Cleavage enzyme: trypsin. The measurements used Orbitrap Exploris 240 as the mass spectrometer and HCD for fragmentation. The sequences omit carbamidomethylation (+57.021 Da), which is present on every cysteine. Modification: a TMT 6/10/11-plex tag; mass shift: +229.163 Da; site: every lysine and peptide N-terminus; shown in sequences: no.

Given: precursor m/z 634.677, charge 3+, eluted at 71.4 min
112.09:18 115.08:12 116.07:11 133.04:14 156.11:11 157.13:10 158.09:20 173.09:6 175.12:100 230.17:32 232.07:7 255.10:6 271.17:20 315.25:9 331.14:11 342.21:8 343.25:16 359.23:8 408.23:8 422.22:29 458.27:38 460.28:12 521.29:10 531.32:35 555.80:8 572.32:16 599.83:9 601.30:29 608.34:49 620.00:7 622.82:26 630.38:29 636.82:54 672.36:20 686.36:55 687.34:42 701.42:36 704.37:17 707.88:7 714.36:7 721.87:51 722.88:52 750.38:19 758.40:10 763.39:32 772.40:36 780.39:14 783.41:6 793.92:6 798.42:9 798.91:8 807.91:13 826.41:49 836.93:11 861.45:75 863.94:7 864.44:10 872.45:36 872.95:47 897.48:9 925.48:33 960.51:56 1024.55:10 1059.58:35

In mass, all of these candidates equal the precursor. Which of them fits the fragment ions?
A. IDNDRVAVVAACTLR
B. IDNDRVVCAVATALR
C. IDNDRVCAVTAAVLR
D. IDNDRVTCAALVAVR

Answer: B
Looking at matched b and y ions, we get 12 for A, 24 for B, 15 for C and 11 for D.

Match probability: 0.99
Explained peaks: {"Imm-R-NH3": 112.09, "Imm-C(cam)": 133.04, "y1-NH3": 158.09, "internal-AT": 173.09, "y1": 175.12, "intact tag": 230.17, "internal-CA": 232.07, "y2-NH3": 271.17, "a1": 315.25, "internal-VCA": 331.14, "y3-NH3": 342.21, "b1": 343.25, "y3": 359.23, "b5 2+": 422.22, "b2": 458.27, "y4": 460.28, "b7 2+": 521.29, "y5": 531.32, "b3": 572.32, "y11-NH3 2+": 599.83, "b8 2+": 601.30, "y11 2+": 608.34, "y6": 630.38, "b9 2+": 636.82, "b10 2+": 686.36, "b4": 687.34, "y7": 701.42, "y13-NH3 2+": 714.36, "b11 2+": 721.87, "y13 2+": 722.88, "b12-H2O 2+": 763.39, "b12 2+": 772.40, "y14 2+": 780.39, "b13-H2O 2+": 798.91, "b13 2+": 807.91, "b5-NH3": 826.41, "y8": 861.45, "b6-NH3": 925.48, "y9": 960.51, "b7-NH3": 1024.55, "y10": 1059.58}